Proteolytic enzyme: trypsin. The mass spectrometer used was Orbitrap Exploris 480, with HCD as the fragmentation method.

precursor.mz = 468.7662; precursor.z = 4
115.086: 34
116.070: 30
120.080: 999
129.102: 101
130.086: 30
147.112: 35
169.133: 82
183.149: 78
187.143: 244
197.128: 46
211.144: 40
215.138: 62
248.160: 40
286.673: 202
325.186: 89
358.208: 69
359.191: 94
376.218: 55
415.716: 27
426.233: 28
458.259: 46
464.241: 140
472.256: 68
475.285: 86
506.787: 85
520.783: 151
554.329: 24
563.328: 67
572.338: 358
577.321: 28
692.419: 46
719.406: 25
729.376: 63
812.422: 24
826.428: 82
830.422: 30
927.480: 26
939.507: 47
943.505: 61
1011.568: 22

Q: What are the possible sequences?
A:
* TLKKDEDIPLFPVQTK	almost certain

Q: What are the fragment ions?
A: 116.070 y2-NH3++, 120.080 Imm-F, 129.102 y1-H2O, 130.086 y1-NH3, 147.112 y1, 183.149 internal-IP-CO, 187.143 a2, 197.128 b2-H2O, 211.144 internal-IP, 215.138 b2, 248.160 y2, 286.673 y5++, 325.186 internal-PVQ, 358.208 y3-H2O, 359.191 y3-NH3, 376.218 y3, 415.716 b7++, 426.233 internal-PVQT, 458.259 y4-NH3, 472.256 b8++, 475.285 y4, 520.783 b9++, 554.329 y5-H2O, 572.338 y5, 577.321 b10++, 719.406 y6, 830.422 b7, 943.505 b8

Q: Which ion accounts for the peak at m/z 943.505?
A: m/z 943.505 is b8: the first 8 residues (TLKKDEDI), charge 1+.

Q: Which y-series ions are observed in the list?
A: y1, y2, y3, y4, y5 and y6.